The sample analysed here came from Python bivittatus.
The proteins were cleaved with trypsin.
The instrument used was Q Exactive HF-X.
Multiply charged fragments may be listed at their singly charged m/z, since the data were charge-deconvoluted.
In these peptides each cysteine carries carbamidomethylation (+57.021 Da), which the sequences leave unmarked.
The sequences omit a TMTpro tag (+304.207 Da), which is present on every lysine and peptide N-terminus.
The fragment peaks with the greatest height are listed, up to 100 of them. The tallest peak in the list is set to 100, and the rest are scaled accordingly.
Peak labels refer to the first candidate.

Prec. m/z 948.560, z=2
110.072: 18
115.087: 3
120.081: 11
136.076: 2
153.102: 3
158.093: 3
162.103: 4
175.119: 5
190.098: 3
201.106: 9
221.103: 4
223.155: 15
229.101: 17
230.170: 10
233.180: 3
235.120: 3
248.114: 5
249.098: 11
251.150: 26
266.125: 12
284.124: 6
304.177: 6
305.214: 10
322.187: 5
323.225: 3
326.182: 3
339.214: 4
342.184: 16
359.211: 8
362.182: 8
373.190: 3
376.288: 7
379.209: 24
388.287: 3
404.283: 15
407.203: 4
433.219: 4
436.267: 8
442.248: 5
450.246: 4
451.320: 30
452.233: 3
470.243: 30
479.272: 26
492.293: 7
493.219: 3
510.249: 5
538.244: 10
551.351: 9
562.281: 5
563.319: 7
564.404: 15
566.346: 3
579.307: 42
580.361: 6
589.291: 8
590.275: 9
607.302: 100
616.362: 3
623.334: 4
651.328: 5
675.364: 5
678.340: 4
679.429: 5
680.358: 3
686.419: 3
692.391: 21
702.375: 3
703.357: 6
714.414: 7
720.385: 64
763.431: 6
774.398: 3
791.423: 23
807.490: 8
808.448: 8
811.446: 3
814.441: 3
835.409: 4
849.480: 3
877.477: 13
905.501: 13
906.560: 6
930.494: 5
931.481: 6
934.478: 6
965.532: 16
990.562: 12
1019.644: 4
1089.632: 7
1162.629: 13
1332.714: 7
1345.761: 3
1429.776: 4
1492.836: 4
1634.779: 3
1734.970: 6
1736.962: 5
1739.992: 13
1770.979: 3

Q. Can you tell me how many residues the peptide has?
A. Residues: 10.

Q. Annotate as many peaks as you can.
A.
mz,ion
120.081,Imm-F
136.076,Imm-Y
305.214,intact tag
376.288,a1
404.283,b1
451.320,y1
551.351,b2
564.404,y2
679.429,y3
686.419,a3
714.414,b3
807.490,y4
849.480,a4
877.477,b4
906.560,y5
990.562,b5
1019.644,y6
1089.632,b6
1332.714,b8
1345.761,y8
1492.836,y9

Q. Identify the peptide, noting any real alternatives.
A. VFYYLVQDLK, confident

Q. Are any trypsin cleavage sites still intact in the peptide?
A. No missed cleavages.

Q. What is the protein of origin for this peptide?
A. Protein mago nashi homolog (LOC103050286, A0A9F2QAI7), residues 121 to 130.

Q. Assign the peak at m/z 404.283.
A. The identity of the m/z 404.283 peak is b1: the first residue (V), charge 1+.

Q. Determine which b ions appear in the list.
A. b1, b2, b3, b4, b5, b6 and b8.